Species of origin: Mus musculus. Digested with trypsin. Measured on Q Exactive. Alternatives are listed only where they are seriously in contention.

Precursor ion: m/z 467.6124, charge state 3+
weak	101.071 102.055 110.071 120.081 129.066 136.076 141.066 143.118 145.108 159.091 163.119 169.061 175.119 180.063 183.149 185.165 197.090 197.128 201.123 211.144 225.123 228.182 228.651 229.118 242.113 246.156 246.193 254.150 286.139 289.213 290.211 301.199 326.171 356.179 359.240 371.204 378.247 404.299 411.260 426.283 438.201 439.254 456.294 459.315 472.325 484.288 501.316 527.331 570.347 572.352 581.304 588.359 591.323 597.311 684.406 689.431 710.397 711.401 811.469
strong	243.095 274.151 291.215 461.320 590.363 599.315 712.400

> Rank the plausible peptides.
[+144.1021]-EPIDIVEGIK[+144.1021]
Confidence: very high

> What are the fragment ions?
b4	599.32
y1	291.22
y3	461.32
b5	712.40
b1	274.15
y4	590.36
y4-18	572.35
int(PID)	326.17
y2	404.30
b3	484.29
a1	246.16
tag ion	145.11
b2	371.20
int(ID-28)	201.12
E immonium	102.06
int(PIDI)	439.25
int(ID)	229.12
y5	689.43
b6	811.47
int(PI-28)	183.15
a3	456.29
a5	684.41
b4-18	581.30
int(PI)	211.14
int(VEG)	286.14

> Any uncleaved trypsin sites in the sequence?
Zero.

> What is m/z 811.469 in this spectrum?
Peak m/z 811.469 -> b6: the first 6 residues (EPIDIV), charge 1+.